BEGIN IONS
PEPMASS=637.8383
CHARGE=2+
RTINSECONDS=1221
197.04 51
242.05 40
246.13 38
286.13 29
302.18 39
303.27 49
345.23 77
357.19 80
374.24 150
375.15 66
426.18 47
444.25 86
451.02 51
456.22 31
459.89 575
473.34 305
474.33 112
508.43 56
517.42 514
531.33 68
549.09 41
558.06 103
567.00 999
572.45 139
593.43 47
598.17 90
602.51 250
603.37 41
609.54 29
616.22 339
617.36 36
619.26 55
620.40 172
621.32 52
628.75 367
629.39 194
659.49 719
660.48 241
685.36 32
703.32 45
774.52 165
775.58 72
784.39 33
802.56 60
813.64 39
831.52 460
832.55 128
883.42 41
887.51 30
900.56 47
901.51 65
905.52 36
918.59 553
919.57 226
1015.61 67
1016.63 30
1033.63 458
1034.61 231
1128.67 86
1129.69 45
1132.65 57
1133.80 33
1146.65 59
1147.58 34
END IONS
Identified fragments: 303.27: y2 | 357.19: b4 | 374.24: y3 | 426.18: b5-H2O | 444.25: b5 | 459.89: y9++ | 473.34: y4 | 474.33: y4 13C | 517.42: y10++ | 558.06: y11-H2O++ | 567.00: y11++ | 572.45: y5 | 598.17: b7-H2O | 602.51: y12++ | 616.22: b7 | 617.36: b7 13C | 628.75: parent-H2O++ | 659.49: y6 | 660.48: y6 13C | 685.36: b8-H2O | 703.32: b8 | 774.52: y7 | 775.58: y7 13C | 784.39: b9-H2O | 802.56: b9 | 831.52: y8 | 832.55: y8 13C | 883.42: b10-H2O | 900.56: y9-H2O | 918.59: y9 | 919.57: y9 13C | 1015.61: y10-H2O | 1033.63: y10 | 1034.61: y10 13C | 1128.67: b12 | 1129.69: b12 13C | 1132.65: y11 | 1133.80: y11 13C
Candidates, best first:
1) AAVDSGDSVVARK 99%
Monoisotopic mass: 1273.6626 Da
Mass error: -0.5 ppm
Share of listed intensity explained: 85%
Backbone bonds with an ion: 12 of 12
Species: Butyrivibrio fibrisolvens
Neutral mass: 1273.662 Da

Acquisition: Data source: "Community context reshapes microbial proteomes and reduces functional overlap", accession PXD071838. Seven gut bacterial species were grown in YCFA medium with wheat straw fiber or fructose as single cultures, pairwise cultures and four-member consortia to test how community partners reshape each species' proteome. Cell pellets and culture supernatants were profiled by GeLC-MS/MS or fractionated shotgun proteomics. The digest was prepared with trypsin. MS2 fragmentation method: CID. MS2 resolution: low (0.5 m/z tolerance).